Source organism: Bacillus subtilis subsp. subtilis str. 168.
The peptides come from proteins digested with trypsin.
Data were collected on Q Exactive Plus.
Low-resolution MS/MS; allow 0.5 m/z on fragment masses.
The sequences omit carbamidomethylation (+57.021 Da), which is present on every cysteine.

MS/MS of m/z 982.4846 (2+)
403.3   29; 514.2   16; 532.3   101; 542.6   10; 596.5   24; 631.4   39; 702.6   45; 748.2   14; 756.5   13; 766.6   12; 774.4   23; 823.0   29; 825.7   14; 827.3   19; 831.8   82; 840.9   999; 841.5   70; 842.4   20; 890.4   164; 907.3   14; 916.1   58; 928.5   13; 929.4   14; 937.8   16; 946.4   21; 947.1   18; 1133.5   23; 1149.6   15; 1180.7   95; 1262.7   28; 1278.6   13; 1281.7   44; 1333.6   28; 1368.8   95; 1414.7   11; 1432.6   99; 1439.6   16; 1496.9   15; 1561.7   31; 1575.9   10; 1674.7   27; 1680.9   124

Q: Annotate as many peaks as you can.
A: y3 = 403.3, y4 = 532.3, b7 = 596.5, y5 = 631.4, y6 = 702.6, y7 or y16-H2O^2 = 831.8, y16^2 = 840.9, b10 = 841.5, b10+i = 842.4, y17^2 = 890.4, b18^2 = 916.1, b12 = 1133.5, y10 = 1180.7, b13 = 1262.7, y11 = 1281.7, b14 = 1333.6, y12 = 1368.8, b15 = 1432.6, b16 = 1561.7, b17 = 1674.7, y16 = 1680.9

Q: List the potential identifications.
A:
1. ALVPSGASTGEYEAVELRD 0.99

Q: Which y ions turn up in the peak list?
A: y3, y4, y5, y6, y10, y11, y12, y16 and y17.

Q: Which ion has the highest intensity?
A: The signal at m/z 840.9 corresponds to y16^2, namely the last 16 residues (PSGASTGEYEAVELRD), charge 2+.